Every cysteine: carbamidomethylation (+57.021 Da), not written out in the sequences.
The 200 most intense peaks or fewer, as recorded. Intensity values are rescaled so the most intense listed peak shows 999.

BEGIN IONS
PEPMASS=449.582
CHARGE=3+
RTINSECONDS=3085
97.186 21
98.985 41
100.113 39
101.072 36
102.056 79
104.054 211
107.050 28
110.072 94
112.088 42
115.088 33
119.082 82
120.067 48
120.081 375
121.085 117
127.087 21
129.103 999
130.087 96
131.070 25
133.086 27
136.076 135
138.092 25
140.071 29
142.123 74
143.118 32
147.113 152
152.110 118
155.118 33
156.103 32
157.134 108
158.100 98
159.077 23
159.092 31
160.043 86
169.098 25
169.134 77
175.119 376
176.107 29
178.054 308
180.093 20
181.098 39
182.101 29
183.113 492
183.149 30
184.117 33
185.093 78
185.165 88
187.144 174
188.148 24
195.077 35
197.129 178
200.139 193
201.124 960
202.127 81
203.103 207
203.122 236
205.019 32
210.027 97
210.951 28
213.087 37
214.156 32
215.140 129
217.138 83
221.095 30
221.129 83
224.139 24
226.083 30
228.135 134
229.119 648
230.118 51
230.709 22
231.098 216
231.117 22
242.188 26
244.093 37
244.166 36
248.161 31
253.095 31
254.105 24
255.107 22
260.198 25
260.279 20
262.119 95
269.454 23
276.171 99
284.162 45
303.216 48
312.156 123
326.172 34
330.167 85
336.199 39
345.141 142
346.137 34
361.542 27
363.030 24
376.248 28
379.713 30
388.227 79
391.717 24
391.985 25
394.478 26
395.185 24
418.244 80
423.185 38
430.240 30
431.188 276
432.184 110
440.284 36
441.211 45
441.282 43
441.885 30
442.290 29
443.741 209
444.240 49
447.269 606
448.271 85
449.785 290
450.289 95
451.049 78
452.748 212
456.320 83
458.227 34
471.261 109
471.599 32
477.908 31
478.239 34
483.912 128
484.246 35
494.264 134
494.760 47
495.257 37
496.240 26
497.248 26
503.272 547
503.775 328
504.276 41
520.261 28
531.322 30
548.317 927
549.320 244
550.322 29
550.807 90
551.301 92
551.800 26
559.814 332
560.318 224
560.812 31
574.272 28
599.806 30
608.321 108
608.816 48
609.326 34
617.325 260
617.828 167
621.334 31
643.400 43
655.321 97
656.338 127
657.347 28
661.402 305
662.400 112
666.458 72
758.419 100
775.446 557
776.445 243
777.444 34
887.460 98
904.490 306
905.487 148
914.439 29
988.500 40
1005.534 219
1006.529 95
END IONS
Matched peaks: y(1) +R 175.119, y(2) +K 303.216, y(2)++ 152.110, y(4) +GS 447.269, y(4)++ 224.139, y(5) +T 548.317, y(6) +L 661.402, y(7) +N 775.446, y(7)++ 388.227, y(8) +E 904.490, y(8)++ 452.748, y(9) +T 1005.534, y(9)++ 503.272, y(10)++ +L 559.814, y(11)++ +D 617.325, b(2) +LD 229.119, y(4)-NH3 430.240, y(7)-NH3 758.419, y(7)-NH3++ 379.713, y(8)-NH3 887.460, y(8)-H2O++ 443.741, y(9)-NH3 988.500, y(9)-H2O++ 494.264, y(9)-NH3++ 494.760, y(10)-H2O++ 550.807, y(10)-NH3++ 551.301, y(11)-H2O++ 608.321, a(2) 201.124, TG internal 159.077, LT-CO internal 187.144, LT-H2O internal 197.129, NL-CO internal 200.139, TE-CO internal 203.103, TE-H2O internal 213.087, LT internal 215.140, EN-H2O internal 226.083, NL internal 228.135, TE internal 231.098, EN internal 244.093, DLT-H2O internal 312.156, DLT internal 330.167, TEN internal 345.141, LTEN internal 458.227, E immonium 102.056, R-NH3 immonium 112.088, LT-CO internal 13C 188.148, a(2) 13C 202.127, y(8)-H2O++ 13C 444.240, y(4) 13C 448.271, y(9)-NH3++ 13C 495.257, y(9)++ 13C 503.775, y(9)++ 13C2 504.276, y(5) 13C 549.320, y(5) 13C2 550.322, y(10)-NH3++ 13C 551.800, y(10)++ 13C 560.318, y(11)++ 13C 617.828, y(6) 13C 662.400, y(7) 13C 776.445, y(7) 13C2 777.444, y(8) 13C 905.487, y(9) 13C 1006.529
Candidate peptides: {"LDLTENLTGSKR": "99%"}
Modifications: none
Elemental formula: C56H99N17O21
Share of listed intensity explained: 58%
Backbone bonds with an ion: 10 of 11
Taxon: Homo sapiens

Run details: The material is from Homo sapiens. Recorded for this sample: treatment: SP1 motif DNA; method: label-free; reduction/alkylation: DTT and iodoacetamide. The peptides come from proteins digested with trypsin. Fragmentation mode: HCD.